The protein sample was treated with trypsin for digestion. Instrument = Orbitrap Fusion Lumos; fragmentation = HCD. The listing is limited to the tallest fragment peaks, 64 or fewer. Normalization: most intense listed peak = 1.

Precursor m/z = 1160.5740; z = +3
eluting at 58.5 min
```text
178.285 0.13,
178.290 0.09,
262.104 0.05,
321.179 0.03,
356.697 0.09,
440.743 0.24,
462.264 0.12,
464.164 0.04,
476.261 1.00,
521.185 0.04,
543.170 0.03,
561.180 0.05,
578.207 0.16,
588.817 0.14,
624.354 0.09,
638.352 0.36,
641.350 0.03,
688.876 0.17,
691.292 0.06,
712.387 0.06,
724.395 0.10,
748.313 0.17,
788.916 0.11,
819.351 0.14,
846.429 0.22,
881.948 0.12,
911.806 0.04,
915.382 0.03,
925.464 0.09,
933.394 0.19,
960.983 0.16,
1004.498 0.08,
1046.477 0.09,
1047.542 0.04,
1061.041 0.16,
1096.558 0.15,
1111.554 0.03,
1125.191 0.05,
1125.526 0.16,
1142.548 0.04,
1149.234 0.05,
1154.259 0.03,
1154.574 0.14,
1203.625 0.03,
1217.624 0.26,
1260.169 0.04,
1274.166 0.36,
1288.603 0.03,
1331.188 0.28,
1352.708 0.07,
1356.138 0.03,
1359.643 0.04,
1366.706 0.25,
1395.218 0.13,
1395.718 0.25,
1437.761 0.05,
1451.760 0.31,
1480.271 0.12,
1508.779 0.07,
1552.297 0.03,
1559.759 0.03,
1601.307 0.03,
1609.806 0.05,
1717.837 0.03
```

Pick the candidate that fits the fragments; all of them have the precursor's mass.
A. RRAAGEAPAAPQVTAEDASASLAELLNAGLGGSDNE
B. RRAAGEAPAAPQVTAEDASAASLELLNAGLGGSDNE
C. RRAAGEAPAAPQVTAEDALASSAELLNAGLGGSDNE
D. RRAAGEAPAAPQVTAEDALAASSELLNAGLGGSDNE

A fits best. A count of matched b and y ions gives 41 for A, 38 for B, 37 for C and 35 for D.

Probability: 99%
Assignments:
y2 262.104
b6^2+ 321.179
b7^2+ 356.697
b9^2+ 440.743
y4 464.164
b10^2+ 476.261
y5 521.185
y6-NH3 561.180
y6 578.207
b12^2+ 588.817
b13^2+ 638.352
b6 641.350
b14^2+ 688.876
y7 691.292
b7 712.387
b15^2+ 724.395
y8 748.313
b16^2+ 788.916
y9 819.351
b17^2+ 846.429
b18^2+ 881.948
y10-H2O 915.382
b19^2+ 925.464
y10 933.394
b20^2+ 960.983
b21^2+ 1004.498
y11 1046.477
b22^2+ 1061.041
b23^2+ 1096.558
precursor-H2O^3+ 1154.574
b25^2+ 1217.624
b26^2+ 1274.166
y13 1288.603
b27^2+ 1331.188
y14 1359.643
b28^2+ 1366.706
b29^2+ 1395.218
b29^2+ iso1 1395.718
b30^2+ 1451.760
b31^2+ 1480.271
b32^2+ 1508.779
b33^2+ 1552.297
y16 1559.759
b34-NH3^2+ 1601.307
b34^2+ 1609.806
y18 1717.837